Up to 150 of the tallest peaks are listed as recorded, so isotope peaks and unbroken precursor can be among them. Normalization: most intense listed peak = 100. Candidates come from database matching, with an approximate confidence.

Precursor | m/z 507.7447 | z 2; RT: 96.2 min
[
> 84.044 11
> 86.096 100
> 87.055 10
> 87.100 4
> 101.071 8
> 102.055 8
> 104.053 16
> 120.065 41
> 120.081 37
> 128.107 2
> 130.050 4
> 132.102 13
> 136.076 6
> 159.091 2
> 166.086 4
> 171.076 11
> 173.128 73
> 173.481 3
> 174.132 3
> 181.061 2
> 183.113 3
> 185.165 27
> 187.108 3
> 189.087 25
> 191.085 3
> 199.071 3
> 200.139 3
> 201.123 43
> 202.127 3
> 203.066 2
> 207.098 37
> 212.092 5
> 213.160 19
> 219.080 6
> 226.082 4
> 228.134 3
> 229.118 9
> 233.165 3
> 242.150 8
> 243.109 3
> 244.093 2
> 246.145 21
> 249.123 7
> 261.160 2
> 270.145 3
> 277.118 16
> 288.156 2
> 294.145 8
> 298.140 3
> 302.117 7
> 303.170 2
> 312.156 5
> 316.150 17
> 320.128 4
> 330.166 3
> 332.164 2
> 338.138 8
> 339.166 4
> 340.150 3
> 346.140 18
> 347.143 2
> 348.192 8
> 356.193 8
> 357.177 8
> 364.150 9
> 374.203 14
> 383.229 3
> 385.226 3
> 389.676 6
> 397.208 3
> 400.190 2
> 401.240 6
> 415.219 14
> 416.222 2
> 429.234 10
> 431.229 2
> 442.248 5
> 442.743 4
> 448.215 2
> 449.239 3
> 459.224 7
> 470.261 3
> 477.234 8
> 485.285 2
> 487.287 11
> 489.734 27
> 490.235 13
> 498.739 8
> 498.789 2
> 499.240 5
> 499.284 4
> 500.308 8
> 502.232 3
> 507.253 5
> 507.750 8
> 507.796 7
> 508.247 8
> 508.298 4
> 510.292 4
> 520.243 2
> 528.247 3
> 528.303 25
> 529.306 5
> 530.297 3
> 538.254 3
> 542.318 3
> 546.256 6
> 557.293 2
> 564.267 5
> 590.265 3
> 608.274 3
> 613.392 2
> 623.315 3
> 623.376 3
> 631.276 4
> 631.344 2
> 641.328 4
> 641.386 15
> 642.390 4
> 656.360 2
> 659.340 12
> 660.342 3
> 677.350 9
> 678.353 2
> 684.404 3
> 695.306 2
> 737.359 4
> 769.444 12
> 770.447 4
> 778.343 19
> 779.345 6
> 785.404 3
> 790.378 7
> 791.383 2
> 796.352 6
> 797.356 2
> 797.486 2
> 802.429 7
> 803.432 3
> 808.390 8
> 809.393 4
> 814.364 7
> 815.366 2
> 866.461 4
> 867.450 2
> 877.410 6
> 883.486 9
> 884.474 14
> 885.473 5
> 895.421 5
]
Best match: SLFESIMST
Certainty: high, 99%
PTMs: none | Formula: C44H71N9O16S | Backbone bonds with an ion: 7 of 8 | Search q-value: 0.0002 | From protein: Phosphoribosylformylglycinamidine synthase (PFAS, O15067) | Position in protein: 249-257 | Species: Homo sapiens | Observed mass: 1013.475 Da | Residues whose order the peaks leave open: S1-L2
Peak labels:
y(1) 120.07
y(2) 207.10
y(3) 338.14
y(5) 538.25
y(7) 814.36
b(2) 201.12
b(3) 348.19
b(4) 477.23
b(5) 564.27
b(6) 677.35
b(7) 808.39
b(8) 895.42
y(1)-H2O 102.06
y(2)-H2O 189.09
y(3)-H2O 320.13
y(5)-H2O 520.24
y(7)-H2O 796.35
b(2)-H2O 183.11
b(4)-H2O 459.22
b(5)-H2O 546.26
b(6)-H2O 659.34
b(7)-H2O 790.38
b(8)-H2O 877.41
a(2) 173.13
a(4) 449.24
precursor-H2O²⁺ 498.74
int MS-CO 191.09
int MS 219.08
int LF-CO 233.17
int FE-CO 249.12
int LF 261.16
int FE 277.12
int ESI-H2O 312.16
int ESI 330.17
int SIM 332.16
int FES-H2O 346.14
int FES 364.15
immonium E-H2O 84.04
immonium L/I 86.10
immonium M 104.05
immonium F 120.08
immonium L/I iso1 87.10
a(2) iso1 174.13
b(2) iso1 202.13
int FES-H2O iso1 347.14
precursor-H2O²⁺ iso1 499.24
b(6)-H2O iso1 660.34
b(6) iso1 678.35
b(7)-H2O iso1 791.38
y(7)-H2O iso1 797.36
b(7) iso1 809.39
y(7) iso1 815.37

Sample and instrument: Organism(s): Homo sapiens. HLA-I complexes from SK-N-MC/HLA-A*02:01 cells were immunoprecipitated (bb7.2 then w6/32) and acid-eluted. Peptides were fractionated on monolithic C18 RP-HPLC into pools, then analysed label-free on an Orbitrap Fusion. Recorded for this sample: run type: fraction series; strain: SK-N-MC expressing HLA-A*02:01; material: cells; health: Ewing sarcoma; treatment: interferon gamma; dose: 100 IU/mL; time: 24 h; extract: HLA class I peptides (bb7.2 immunoprecipitation); fraction: 1. No protease was used to prepare these peptides. Instrument used: Orbitrap Fusion. Fragmentation used: HCD.